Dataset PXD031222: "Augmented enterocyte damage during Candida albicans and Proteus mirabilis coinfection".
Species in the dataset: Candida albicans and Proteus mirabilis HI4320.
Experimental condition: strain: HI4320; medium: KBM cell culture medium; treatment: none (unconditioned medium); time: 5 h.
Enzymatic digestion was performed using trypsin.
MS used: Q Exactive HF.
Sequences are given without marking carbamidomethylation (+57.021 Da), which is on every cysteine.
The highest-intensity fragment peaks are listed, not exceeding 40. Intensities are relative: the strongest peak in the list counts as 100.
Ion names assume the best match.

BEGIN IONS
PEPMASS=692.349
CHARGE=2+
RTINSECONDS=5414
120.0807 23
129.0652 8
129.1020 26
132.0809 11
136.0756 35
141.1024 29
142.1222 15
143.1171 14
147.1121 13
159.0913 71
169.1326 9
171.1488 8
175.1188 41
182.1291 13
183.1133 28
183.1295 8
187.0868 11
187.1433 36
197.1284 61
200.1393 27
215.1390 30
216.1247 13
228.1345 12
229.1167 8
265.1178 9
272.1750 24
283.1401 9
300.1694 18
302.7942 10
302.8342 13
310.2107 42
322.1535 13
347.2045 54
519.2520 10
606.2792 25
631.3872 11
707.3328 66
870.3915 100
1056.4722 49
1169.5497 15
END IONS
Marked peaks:
y1	175.1188
y3	347.2045
y5	519.2520
y6	606.2792
y7	707.3328
y8	870.3915
y9	1056.4722
y10	1169.5497
b2	215.1390
b2-H2O	197.1284
b3-H2O	310.2107
a2	187.1433
YT internal	265.1178
LW-CO internal	272.1750
LW internal	300.1694
immonium Y	136.0756
immonium W	159.0913
Sequence: LTLWYTSGDATR
Probability: 0.99
Modified residues: none
Calculated monoisotopic mass: 1382.6830 Da
Bonds covered: 8 of 11
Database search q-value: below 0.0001
Source protein: Nickel/di-oligopepetide ABC transporter, substrate-binding protein (yntA, B4EXB5)
Taxon: Proteus mirabilis
Precursor neutral mass: 1382.683 Da